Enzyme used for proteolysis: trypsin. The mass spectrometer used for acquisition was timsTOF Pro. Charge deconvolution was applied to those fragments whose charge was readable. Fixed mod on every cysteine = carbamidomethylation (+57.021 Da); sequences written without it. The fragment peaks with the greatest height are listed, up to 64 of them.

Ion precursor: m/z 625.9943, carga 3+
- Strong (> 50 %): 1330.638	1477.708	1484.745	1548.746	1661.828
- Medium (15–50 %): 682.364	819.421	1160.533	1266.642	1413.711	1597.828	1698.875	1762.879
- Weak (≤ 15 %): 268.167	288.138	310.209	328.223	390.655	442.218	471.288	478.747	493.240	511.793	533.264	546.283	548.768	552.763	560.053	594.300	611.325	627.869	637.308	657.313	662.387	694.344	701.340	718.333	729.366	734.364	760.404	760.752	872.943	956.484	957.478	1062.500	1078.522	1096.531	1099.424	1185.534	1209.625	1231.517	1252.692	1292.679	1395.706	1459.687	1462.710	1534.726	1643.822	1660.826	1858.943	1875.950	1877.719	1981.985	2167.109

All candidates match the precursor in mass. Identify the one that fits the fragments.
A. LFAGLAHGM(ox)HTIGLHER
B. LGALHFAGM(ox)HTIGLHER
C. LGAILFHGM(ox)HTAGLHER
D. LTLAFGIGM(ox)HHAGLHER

D fits best.

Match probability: 99%
Assigned peaks: 611.325 is y5, 682.364 is y6 +A, 819.421 is y7 +H, 956.484 is y8 +H, 478.747 is y8(2+), 1160.533 is y10 +GM(ox), 637.308 is y11(2+) +I, 1330.638 is y12 +G, 1477.708 is y13 +F, 1548.746 is y14 +A, 1661.828 is y15 +L, 1762.879 is y16 +T, 328.223 is b3 +LTL, 594.300 is y5-NH3, 1096.531 is y10-CH4SO, 1209.625 is y11-CH4SO, 1266.642 is y12-CH4SO, 657.313 is y12-NH3(2+), 1413.711 is y13-CH4SO, 1459.687 is y13-H2O, 1484.745 is y14-CH4SO, 1597.828 is y15-CH4SO, 1643.822 is y15-H2O, 1698.875 is y16-CH4SO, 872.943 is y16-H2O(2+), 310.209 is b3-H2O, 1875.950 is parent